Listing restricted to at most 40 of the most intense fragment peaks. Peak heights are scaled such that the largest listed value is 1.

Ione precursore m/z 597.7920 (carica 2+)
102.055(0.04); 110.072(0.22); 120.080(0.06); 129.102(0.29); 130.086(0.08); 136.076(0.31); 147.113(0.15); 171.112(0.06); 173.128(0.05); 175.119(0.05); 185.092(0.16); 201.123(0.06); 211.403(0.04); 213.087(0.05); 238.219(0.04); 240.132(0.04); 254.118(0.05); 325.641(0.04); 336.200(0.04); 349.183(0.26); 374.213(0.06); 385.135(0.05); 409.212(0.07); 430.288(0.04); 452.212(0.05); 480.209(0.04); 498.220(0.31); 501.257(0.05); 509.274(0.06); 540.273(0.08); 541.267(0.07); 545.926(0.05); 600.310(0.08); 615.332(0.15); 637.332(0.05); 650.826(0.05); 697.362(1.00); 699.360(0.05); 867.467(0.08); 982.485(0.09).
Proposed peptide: DPN[Deamidated]GLPPEAQR, firm
Molecular formula: C50H79N15O19
Bond coverage: 8 of 10
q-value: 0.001
Observed mass: 1193.569 Da
Order not fixed by the main ion series: P7-E8, A9-Q10
Peak assignments:
- immonium E, 102.055
- int. GL, 171.112
- y(1), 175.119
- a(2), 185.092
- b(2), 213.087
- y(6)++, 349.183
- y(3), 374.213
- b(4), 385.135
- b(5)-H2O, 480.209
- b(5), 498.220
- y(10)++, 540.273
- y(5), 600.310
- y(6), 697.362
- y(8), 867.467

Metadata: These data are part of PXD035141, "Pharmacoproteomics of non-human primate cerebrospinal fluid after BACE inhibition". The sample is from Macaca mulatta. Enzyme: trypsin. Spectra were acquired by HCD fragmentation; the instrument was Q Exactive.